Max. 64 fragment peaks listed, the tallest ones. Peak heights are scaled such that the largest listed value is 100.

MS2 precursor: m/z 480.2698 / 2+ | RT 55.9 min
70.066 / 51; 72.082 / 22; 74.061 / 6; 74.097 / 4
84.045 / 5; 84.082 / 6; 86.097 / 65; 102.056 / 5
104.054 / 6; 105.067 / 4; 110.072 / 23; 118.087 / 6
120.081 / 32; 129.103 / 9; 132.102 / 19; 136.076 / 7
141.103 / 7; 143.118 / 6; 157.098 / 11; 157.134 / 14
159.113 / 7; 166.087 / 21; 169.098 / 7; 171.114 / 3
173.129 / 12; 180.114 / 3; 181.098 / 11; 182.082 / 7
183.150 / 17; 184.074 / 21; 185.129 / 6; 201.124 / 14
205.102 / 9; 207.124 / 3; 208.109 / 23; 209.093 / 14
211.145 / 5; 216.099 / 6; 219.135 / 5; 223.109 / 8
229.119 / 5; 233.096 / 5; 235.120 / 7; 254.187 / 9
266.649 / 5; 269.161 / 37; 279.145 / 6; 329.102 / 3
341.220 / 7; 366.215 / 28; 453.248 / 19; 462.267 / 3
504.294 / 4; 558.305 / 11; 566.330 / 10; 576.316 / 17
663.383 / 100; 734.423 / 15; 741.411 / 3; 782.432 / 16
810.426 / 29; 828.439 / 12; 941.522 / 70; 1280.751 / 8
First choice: QPAPISPHL
Conf.: near certain
Mods: none; Formula: C44H70N12O12; Precursor error: +1.5 ppm; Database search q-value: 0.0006; Observed mass: 958.525 Da; Order not fixed by the main ion series: Q1-P2
Assignments: 132.102 y1, 269.161 y2, 366.215 y3, 453.248 y4, 566.330 y5, 663.383 y6, 734.423 y7, 828.439 b8, 208.109 b2-H2O, 209.093 b2-NH3, 279.145 b3-H2O, 576.316 b6-H2O, 810.426 b8-H2O, 141.103 internal PA-CO, 169.098 internal PA, 173.129 internal IS-CO, 183.150 internal PI-CO, 201.124 internal IS, 207.124 internal PH-CO, 211.145 internal PI, 235.120 internal PH, 70.066 Imm-P, 84.045 Imm-Q-NH3, 86.097 Imm-L/I, 110.072 Imm-H

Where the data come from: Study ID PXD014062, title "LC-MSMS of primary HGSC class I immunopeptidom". Taxon: Homo sapiens. Conditions of this sample: material: ovarian tumor tissue; clinical group: high-grade serous ovarian carcinoma; extract: MHC class I immunoprecipitated peptides (W6/32). Keep in mind that nobody digested this sample with a protease before measuring it. These spectra were measured on Q Exactive HF.